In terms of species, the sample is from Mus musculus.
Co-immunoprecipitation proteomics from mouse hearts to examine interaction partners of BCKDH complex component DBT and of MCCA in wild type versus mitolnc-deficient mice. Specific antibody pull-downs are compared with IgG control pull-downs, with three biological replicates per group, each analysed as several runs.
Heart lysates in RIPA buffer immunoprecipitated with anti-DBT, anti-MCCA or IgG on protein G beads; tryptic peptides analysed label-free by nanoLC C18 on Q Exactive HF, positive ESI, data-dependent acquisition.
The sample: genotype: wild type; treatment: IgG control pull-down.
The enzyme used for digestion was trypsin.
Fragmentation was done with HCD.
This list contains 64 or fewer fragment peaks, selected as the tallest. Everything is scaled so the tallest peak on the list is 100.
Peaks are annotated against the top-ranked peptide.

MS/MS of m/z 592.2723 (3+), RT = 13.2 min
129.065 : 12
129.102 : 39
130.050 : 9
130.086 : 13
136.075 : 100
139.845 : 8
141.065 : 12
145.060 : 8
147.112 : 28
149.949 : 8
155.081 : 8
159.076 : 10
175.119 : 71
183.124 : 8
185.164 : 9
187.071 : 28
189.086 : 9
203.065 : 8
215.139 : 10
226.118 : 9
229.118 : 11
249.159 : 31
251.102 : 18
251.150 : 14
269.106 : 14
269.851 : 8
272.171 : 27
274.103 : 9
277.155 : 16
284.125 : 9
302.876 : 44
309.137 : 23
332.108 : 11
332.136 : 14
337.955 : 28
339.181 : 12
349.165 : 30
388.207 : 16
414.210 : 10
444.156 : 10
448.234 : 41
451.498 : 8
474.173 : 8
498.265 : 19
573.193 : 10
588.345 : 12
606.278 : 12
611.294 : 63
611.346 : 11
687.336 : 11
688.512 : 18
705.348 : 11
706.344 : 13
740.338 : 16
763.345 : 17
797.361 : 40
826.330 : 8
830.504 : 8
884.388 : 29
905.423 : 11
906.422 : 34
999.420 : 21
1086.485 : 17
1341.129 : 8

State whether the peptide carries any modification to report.
Yes, this peptide has propionamide on C14.

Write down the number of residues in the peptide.
The peptide is 15 residues long.

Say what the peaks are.
136.075: imm. Y | 145.060: SG internal | 159.076: AD-CO internal | 175.119: y1 | 187.071: AD internal | 203.065: DS internal | 251.150: b2 | 269.106: HM internal | 274.103: ADS internal | 332.136: y2-NH3 | 349.165: y2 | 388.207: b3 | 448.234: y3 | 606.278: b5 | 611.294: y4 | 687.336: b6-H2O | 705.348: b6 | 740.338: y5 | 797.361: y6 | 884.388: y7 | 999.420: y8

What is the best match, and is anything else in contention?
LHHMSVADSGEYVC[+71.0371]R, 0.90

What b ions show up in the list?
b2, b3, b5 and b6.